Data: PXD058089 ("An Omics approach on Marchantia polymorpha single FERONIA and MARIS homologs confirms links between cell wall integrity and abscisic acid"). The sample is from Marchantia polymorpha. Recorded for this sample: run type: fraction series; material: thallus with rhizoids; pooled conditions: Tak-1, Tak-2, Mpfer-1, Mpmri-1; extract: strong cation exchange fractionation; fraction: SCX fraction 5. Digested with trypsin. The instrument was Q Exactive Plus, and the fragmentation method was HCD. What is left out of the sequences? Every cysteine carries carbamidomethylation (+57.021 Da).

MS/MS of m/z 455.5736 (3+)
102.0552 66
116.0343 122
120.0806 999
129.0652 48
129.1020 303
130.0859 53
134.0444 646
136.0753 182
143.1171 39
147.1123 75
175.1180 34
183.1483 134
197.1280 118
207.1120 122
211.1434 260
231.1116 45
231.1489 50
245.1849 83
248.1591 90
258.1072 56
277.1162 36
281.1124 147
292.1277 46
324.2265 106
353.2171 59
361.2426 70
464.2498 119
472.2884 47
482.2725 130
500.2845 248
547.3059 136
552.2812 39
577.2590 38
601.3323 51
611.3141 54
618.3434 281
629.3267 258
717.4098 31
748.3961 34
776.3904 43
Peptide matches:
- AYGAVDAVAGELTK, very strong
Precursor error: +0.5 ppm
Protein's organism: Marchantia polymorpha
Precursor neutral mass: 1363.699 Da
Interpreted peaks: 102.0552: E immonium, 129.1020: y1-H2O, 130.0859: y1-NH3, 136.0753: Y immonium, 147.1123: y1, 207.1120: a2, 248.1591: y2, 258.1072: int(AGE), 292.1277: b3, 361.2426: y3, 547.3059: y5, 577.2590: b6, 618.3434: y6, 717.4098: y7